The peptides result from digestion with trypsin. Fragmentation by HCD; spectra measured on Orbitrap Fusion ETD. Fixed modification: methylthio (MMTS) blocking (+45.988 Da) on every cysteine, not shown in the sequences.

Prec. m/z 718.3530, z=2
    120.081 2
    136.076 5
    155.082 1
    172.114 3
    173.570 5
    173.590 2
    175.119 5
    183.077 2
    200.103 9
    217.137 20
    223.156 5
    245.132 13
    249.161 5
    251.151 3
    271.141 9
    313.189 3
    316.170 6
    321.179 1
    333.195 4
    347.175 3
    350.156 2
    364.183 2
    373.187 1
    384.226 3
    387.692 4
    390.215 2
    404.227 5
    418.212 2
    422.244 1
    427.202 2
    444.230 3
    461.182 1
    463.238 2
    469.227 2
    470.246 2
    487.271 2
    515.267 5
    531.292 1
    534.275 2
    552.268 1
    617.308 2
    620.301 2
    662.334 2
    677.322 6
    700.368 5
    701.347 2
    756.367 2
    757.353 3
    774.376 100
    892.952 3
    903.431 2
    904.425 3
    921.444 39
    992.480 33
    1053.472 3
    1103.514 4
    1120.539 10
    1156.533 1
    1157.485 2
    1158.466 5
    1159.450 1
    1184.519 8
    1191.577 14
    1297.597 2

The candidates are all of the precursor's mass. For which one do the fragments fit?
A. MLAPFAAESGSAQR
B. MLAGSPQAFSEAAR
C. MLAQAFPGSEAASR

C (MLAQAFPGSEAASR). The number of matched b and y ions is 5 for A, 8 for B and 16 for C.

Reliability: very strong, 99%
Fragment ions:
  175.12 y1
  404.23 y4
  620.30 y6
  677.32 y7
  774.38 y8
  387.69 y8++
  921.44 y9
  992.48 y10
  1120.54 y11
  1191.58 y12
  245.13 b2
  316.17 b3
  444.23 b4
  515.27 b5
  662.33 b6
  1103.51 b11
  756.37 y8-H2O
  757.35 y8-NH3
  904.43 y9-NH3
  427.20 b4-NH3
  217.14 a2
  487.27 a5
  155.08 int(PG)
  200.10 int(AQ)
  271.14 int(AQA)
  313.19 int(LAQ)
  373.19 int(AFPG)
  384.23 int(LAQA)
  418.21 int(AQAF)
  120.08 immonium F